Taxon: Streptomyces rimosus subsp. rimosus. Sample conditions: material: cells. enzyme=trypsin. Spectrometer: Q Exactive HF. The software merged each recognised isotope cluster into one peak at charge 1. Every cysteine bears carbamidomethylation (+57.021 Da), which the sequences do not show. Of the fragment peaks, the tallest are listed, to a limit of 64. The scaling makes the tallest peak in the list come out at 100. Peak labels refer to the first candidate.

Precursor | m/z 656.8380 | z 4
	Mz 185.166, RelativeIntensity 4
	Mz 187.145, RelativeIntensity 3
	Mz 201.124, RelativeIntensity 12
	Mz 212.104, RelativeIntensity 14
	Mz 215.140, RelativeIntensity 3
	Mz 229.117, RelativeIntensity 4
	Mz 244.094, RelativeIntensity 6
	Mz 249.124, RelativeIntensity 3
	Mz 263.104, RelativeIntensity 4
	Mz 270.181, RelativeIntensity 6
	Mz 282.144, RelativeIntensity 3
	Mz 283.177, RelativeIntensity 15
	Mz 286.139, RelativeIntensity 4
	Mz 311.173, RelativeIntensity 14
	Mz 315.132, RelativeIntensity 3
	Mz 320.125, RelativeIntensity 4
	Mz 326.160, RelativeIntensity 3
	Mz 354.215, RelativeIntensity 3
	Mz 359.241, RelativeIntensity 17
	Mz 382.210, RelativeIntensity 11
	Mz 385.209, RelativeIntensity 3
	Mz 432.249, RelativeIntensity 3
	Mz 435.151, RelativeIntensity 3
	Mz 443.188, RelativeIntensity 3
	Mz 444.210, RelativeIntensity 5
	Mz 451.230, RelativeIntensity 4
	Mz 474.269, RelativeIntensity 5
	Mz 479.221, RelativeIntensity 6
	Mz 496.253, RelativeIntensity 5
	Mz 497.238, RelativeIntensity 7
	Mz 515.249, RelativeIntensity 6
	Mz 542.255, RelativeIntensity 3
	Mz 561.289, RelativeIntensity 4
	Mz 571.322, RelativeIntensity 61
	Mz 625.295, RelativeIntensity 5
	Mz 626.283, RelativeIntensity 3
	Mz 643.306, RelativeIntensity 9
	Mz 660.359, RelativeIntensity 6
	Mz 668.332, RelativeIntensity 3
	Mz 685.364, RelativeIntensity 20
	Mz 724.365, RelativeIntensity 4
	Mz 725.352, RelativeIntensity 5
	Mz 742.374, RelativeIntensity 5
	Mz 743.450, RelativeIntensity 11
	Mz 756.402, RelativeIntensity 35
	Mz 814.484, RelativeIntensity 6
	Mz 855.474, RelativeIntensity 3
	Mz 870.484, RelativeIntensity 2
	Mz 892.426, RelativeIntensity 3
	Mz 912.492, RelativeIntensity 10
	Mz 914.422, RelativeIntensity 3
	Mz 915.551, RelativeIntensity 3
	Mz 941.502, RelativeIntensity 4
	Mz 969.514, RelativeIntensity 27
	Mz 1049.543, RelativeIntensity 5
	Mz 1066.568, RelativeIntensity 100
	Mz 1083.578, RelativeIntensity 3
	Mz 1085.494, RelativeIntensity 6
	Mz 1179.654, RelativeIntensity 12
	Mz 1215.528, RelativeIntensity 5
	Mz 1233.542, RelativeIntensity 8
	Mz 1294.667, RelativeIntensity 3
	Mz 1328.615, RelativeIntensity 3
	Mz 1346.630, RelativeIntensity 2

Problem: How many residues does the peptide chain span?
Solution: Residues: 26.

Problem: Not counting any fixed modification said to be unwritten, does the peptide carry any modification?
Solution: No, there is none to report.

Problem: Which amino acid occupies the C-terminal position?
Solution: That is arginine (R).

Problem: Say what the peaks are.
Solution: {"b2": 201.12, "int. NP": 212.10, "int. DQ": 244.09, "int. DF": 263.10, "int. GLV": 270.18, "int. DGL": 286.14, "int. PGGV": 311.17, "int. DQA": 315.13, "int. GDF": 320.13, "y3": 359.24, "int. VANP": 382.21, "int. DGLV": 385.21, "int. GDFD": 435.15, "int. DQAQ": 443.19, "b4": 444.21, "y4": 474.27, "int. PGGVAN": 496.25, "b5-H2O": 497.24, "b5": 515.25, "y5": 571.32, "b6-H2O": 625.30, "b6-NH3": 626.28, "b6": 643.31, "y6-NH3": 668.33, "y6": 685.36, "b7-H2O": 724.37, "b7-NH3": 725.35, "b7": 742.37, "y7": 756.40, "y8": 855.47, "y9": 912.49, "b9": 914.42, "y10": 969.51, "y11-NH3": 1049.54, "y11": 1066.57, "y12": 1179.65, "b12-H2O": 1215.53, "b12": 1233.54, "b13-H2O": 1328.62, "b13": 1346.63}

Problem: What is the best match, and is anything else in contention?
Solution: TVDQAQVGDFDGLVLPGGVANPDALR, probability 0.99